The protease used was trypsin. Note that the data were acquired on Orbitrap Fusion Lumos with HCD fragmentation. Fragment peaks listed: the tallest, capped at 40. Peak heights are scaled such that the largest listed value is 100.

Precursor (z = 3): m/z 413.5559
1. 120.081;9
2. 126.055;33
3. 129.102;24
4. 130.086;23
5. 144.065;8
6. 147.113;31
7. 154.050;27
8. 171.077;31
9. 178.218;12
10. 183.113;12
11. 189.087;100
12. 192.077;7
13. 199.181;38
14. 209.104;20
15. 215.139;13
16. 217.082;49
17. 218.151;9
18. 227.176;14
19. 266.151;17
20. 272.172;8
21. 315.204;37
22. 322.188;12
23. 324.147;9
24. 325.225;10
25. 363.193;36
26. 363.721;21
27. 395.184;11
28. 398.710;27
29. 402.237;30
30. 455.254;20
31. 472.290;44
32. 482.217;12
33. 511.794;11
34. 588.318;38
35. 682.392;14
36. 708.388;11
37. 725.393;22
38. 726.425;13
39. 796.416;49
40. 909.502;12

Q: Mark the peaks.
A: 129.102 is y1-H2O, 130.086 is y1-NH3, 147.113 is y1, 189.087 is a2, 199.181 is int. II-CO, 209.104 is int. AH, 217.082 is b2, 218.151 is y2, 227.176 is int. II, 315.204 is y3, 322.188 is int. IAH, 324.147 is int. HW, 363.193 is y6²⁺, 395.184 is int. AHW, 398.710 is y7²⁺, 402.237 is y4, 455.254 is y8²⁺, 482.217 is int. AHWS, 511.794 is y9²⁺, 588.318 is y5, 796.416 is y7, 909.502 is y8

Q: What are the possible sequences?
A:
#1 SEIIAHWSPAK [0.99]

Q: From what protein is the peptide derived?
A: Apolipoprotein B-100 (APOB, F7CEU1), residues 1131 to 1141 (shared; other genes: 1).